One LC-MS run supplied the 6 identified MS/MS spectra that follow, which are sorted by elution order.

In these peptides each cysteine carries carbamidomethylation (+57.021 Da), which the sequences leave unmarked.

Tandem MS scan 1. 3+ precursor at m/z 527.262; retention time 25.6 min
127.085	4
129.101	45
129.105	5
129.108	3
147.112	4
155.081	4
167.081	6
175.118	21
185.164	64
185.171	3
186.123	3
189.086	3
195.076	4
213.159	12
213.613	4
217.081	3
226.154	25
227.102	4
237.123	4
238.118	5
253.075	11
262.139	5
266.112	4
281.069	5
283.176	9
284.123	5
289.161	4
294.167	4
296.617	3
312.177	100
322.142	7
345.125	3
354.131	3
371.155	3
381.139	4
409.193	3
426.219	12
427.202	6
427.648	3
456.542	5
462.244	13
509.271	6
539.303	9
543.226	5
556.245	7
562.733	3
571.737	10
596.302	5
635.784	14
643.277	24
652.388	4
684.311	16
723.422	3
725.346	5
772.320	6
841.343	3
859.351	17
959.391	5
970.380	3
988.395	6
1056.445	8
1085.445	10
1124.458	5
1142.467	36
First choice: VLPKGPESESEDHR - 0.99
Identified fragments:
127.085,internal-GP-CO
155.081,internal-GP
175.118,y1
185.164,a2
186.123,internal-KG
189.086,internal-ES-CO
213.159,b2
217.081,internal-ES
226.154,internal-PK
227.102,internal-PE
266.112,internal-GPE-H2O
283.176,internal-PKG
284.123,internal-GPE
294.167,y2-H2O
312.177,y2
322.142,y5++
371.155,internal-GPES
409.193,y3-H2O
427.202,y3
456.542,y12+++
509.271,internal-PKGPE
543.226,y9++
556.245,y4
562.733,y10-H2O++
571.737,y10++
596.302,internal-PKGPES
635.784,y11++
643.277,y5
684.311,y12++
772.320,y6
841.343,y7-H2O
859.351,y7
970.380,y8-H2O
988.395,y8
1085.445,y9
1124.458,y10-H2O
1142.467,y10

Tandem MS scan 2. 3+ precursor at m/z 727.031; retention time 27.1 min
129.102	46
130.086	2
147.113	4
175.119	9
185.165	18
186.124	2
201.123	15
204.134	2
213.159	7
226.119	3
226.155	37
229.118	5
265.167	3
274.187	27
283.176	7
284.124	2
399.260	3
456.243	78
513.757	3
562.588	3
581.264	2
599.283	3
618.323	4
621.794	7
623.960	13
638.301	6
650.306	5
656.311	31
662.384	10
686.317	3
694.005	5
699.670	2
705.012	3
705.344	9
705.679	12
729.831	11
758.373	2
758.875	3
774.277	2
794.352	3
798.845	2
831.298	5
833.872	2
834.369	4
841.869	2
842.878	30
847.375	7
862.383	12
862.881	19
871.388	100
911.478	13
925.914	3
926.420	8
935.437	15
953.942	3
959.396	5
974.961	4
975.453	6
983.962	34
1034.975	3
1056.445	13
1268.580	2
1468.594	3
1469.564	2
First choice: VLPKGPESESEDHRASGEVR - 0.99
Identified fragments:
175.119,y1
185.165,a2
186.124,internal-KG
201.123,internal-EV-CO
213.159,b2
226.155,internal-PK
229.118,internal-EV
274.187,y2
283.176,internal-PKG
284.124,internal-GPE
456.243,y8++
513.757,y9++
618.323,y6
621.794,y11++
623.960,y17+++
656.311,y18+++
686.317,y12++
694.005,y19+++
729.831,y13++
794.352,y14++
833.872,y15-H2O++
834.369,y15-NH3++
842.878,y15++
862.383,y16-H2O++
862.881,y16-NH3++
871.388,y16++
911.478,y8
935.437,y17++
974.961,y18-H2O++
975.453,y18-NH3++
983.962,y18++

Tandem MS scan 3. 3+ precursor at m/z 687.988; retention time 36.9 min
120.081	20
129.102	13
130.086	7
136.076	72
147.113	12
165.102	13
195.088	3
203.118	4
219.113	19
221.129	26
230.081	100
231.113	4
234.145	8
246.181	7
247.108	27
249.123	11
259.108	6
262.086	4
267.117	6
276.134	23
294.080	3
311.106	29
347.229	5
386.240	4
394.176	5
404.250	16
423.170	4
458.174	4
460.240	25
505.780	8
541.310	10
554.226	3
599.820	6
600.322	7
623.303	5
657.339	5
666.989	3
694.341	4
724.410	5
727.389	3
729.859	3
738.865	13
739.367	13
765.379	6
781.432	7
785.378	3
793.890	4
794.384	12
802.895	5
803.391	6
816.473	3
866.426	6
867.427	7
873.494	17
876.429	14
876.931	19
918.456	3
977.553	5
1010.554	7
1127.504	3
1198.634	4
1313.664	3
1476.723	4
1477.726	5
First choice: YM(ox)FQYDSTHGKFHGTVK - 0.99
Identified fragments:
120.081,imm. F
129.102,y1-H2O
130.086,y1-NH3
136.076,imm. Y
147.113,y1
195.088,internal-HG
246.181,y2
247.108,b2-CH4SO
276.134,internal-FQ
311.106,b2
347.229,y3
386.240,y4-H2O
394.176,b3-CH4SO
404.250,y4
423.170,internal-M(ox)FQ
458.174,b3
505.780,y9++
541.310,y5
554.226,internal-FQYD
599.820,y11++
600.322,y11++ isotope
657.339,y12++
729.859,y13-H2O++
738.865,y13++
739.367,y13++ isotope
793.890,y14-H2O++
794.384,y14-NH3++
802.895,y14++
803.391,y14++ isotope
816.473,y7
867.427,y15-H2O++
873.494,y8
876.429,y15++
876.931,y15++ isotope
1010.554,y9
1198.634,y11
1313.664,y12
1476.723,y13
1477.726,y13 isotope

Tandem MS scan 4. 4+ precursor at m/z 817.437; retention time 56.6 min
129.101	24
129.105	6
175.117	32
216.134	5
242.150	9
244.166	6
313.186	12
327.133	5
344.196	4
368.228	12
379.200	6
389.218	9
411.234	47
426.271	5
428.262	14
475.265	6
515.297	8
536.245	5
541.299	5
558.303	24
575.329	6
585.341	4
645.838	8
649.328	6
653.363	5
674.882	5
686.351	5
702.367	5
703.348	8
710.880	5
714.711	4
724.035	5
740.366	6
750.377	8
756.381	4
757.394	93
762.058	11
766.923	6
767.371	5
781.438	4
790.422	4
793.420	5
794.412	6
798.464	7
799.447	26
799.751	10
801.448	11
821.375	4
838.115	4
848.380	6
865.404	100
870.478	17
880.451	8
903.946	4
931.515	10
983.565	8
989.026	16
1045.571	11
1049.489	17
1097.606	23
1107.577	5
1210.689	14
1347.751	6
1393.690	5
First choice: RYESLTDPSKLDSGKELHINLIPNKQDR - 0.99
Identified fragments:
175.117,y1
216.134,internal-SK
313.186,internal-PSK
379.200,y6++
426.271,internal-PSKL
536.245,b4
541.299,internal-PSKLD
645.838,b11++
649.328,b5
686.351,b18+++
703.348,b12++
724.035,b19+++
740.366,y6-NH3
750.377,b6
757.394,y6
762.058,b20+++
799.751,b21+++
801.448,y21+++
848.380,b7-NH3
865.404,b7
870.478,y7
903.946,b16++
931.515,y16++
983.565,y8
989.026,y17++
1045.571,y18++
1049.489,b9
1097.606,y9
1210.689,y10
1347.751,y11

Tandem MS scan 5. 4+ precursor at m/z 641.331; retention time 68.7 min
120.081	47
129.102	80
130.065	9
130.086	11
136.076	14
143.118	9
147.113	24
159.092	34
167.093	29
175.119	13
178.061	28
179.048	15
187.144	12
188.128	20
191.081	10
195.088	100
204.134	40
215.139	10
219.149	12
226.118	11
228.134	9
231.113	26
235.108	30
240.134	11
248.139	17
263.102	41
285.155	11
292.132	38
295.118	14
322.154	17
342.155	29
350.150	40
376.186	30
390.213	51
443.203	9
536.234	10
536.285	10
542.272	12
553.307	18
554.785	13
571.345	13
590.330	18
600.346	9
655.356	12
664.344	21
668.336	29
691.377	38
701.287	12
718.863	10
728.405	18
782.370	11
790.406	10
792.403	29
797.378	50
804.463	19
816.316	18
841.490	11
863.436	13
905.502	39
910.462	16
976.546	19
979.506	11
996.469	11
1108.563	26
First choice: QFVQGIFVEKYDPTIEDSYRK - 0.90
Identified fragments:
120.081,imm. F
129.102,y1-H2O
130.086,y1-NH3
136.076,imm. Y
147.113,y1
248.139,a2
285.155,internal-VQG
376.186,internal-FVE
536.234,internal-EKYD
536.285,y4-NH3
542.272,b5-H2O
553.307,y4
554.785,y9++
655.356,b6-H2O
668.336,y5
718.863,b12-H2O++
797.378,y6
910.462,y7
1108.563,y9

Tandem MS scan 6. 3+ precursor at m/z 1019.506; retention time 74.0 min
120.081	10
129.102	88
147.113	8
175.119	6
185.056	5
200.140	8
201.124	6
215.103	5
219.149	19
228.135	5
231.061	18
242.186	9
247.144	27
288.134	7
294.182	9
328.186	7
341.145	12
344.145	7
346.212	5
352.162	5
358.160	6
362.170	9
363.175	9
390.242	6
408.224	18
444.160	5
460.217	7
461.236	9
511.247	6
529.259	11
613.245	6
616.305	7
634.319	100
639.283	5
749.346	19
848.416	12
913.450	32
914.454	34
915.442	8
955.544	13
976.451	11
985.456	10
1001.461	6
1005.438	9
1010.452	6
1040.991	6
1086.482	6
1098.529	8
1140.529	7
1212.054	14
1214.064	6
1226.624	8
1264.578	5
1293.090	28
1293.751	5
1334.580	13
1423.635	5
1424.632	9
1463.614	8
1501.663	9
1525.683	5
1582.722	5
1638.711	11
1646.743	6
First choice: DDLKGTFAQLSELHCDKLHVDPENFK - 0.90
Identified fragments:
120.081,imm. F
129.102,y1-H2O
147.113,y1
231.061,b2
294.182,y2
341.145,internal-PEN
344.145,b3
352.162,internal-HVD
408.224,y3
511.247,b5-H2O
529.259,b5
616.305,y5-H2O
634.319,y5
749.346,y6
848.416,b8

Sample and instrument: Derived from Homo sapiens. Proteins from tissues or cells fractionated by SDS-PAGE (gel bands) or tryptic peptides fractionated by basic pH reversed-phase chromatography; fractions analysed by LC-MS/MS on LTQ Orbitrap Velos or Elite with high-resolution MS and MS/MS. The sample: clinical group: histologically normal; time: fetal; material: liver; extract: basic reversed-phase peptide fractionation; method: basic reversed-phase fractionation, LTQ Orbitrap Elite; fraction: 33. Which fragmentation method? HCD.